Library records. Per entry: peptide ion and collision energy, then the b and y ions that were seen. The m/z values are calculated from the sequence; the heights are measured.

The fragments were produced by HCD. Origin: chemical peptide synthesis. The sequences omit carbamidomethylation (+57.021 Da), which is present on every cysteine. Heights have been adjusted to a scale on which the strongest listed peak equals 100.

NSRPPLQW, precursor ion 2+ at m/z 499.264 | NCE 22
202.082	5	b_2
205.097	62	y_1
333.156	15	y_2
333.190	4	b_6 2+
358.183	32	b_3
397.219	35	b_7 2+
640.345	24	y_5
665.373	49	b_6
793.432	100	b_7
796.446	8	y_6
883.478	3	y_7

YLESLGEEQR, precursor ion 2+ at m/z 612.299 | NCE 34
175.119	10	y_1
277.155	36	b_2
303.178	21	y_2
406.197	5	b_3
432.220	12	y_3
493.229	3	b_4
561.263	7	y_4
618.284	69	y_5
731.368	24	y_6
818.400	68	y_7
947.443	100	y_8
1060.527	14	y_9

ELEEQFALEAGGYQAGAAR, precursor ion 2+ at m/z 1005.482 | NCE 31
175.119	19	y_1
243.134	27	b_2
246.156	11	y_2
317.193	5	y_3
372.177	20	b_3
374.215	20	y_4
445.252	18	y_5
501.219	10	b_4
573.310	15	y_6
629.278	11	b_5
691.347	1	y_14 2+
736.374	11	y_7
776.346	10	b_6
793.395	24	y_8
847.383	11	b_7
850.417	93	y_9
921.454	100	y_10
960.467	5	b_8
1050.496	95	y_11
1089.510	3	b_9
1163.580	69	y_12
1217.568	3	b_11
1234.617	69	y_13
1381.686	44	y_14
1509.745	9	y_15
1638.787	4	y_16
1767.830	1	y_17

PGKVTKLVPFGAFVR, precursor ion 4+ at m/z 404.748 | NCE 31
155.081	4	b_2
175.119	27	y_1
211.132	9	y_3 2+
246.650	3	y_4 2+
274.187	38	y_2
283.176	7	b_3
307.536	9	b_9 3+
362.739	5	b_7 2+
382.245	9	b_4
412.274	25	b_8 2+
421.256	84	y_3
460.800	8	b_9 2+
483.293	2	b_5
492.293	29	y_4
549.314	100	y_5
562.845	5	b_11 2+
598.364	1	b_12 2+
611.388	3	b_6
696.383	10	y_6
724.472	3	b_7
823.540	6	b_8

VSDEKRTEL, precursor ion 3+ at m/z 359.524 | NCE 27
132.102	5	y_1
187.108	2	b_2
323.698	4	y_5 2+
388.219	28	y_6 2+
445.733	19	y_7 2+
489.249	100	y_8 2+
518.293	12	y_4
646.388	18	y_5
775.431	14	y_6
890.458	2	y_7

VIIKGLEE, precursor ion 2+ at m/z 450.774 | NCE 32
148.060	29	y_1
213.160	31	b_2
277.103	7	y_2
326.244	2	b_3
447.209	5	y_4
511.360	5	b_5
575.304	49	y_5
624.444	5	b_6
688.388	100	y_6
753.487	3	b_7
801.472	18	y_7

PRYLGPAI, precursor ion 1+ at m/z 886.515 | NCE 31
254.161	100	b_2
300.192	31	y_3
357.213	32	y_4
417.224	24	b_3
530.309	36	b_4
587.330	31	b_5
633.361	24	y_6
755.420	33	b_7
789.462	14	y_7

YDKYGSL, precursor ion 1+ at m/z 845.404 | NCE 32
132.102	2	y_1
219.134	9	y_2
276.155	2	y_3
279.098	13	b_2
407.193	43	b_3
439.219	5	y_4
567.314	42	y_5
570.256	100	b_4
627.277	28	b_5
682.341	12	y_6
714.309	19	b_6

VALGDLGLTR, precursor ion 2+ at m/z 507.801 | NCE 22
171.113	73	b_2
175.119	2	y_1
276.167	5	y_2
284.197	21	b_3
341.218	5	b_4
389.251	4	y_3
422.748	86	y_8 2+
446.272	28	y_4
456.245	8	b_5
458.267	16	y_9 2+
559.356	17	y_5
569.329	7	b_6
626.351	2	b_7
674.383	18	y_6
731.405	87	y_7
739.435	2	b_8
844.489	100	y_8
915.526	23	y_9